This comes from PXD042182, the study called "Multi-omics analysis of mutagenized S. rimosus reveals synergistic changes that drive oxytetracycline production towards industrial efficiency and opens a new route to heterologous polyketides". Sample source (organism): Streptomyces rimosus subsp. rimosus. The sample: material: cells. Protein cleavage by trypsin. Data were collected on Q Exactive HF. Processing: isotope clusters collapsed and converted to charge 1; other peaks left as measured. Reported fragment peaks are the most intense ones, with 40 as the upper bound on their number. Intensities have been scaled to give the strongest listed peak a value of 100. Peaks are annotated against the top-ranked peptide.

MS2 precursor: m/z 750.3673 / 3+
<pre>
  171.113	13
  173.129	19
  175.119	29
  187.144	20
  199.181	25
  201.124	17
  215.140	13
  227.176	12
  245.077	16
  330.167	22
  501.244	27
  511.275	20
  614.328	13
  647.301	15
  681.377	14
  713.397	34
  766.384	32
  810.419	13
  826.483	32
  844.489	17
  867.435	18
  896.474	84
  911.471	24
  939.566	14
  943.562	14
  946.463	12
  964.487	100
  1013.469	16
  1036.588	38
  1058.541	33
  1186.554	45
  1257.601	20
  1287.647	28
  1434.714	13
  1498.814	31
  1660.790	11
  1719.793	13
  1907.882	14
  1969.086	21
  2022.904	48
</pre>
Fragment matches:
y1: 175.119
y4: 511.275
y6: 681.377
y7: 810.419
y8: 911.471
y9: 1058.541
y12: 1287.647
y13: 1434.714
b2: 201.124
a2: 173.129
Candidate peptides: {"LSAGATAQDFTGAFTEAVAAH[Carbamidomethyl]R": 0.40}
Observed mass: 2248.080 Da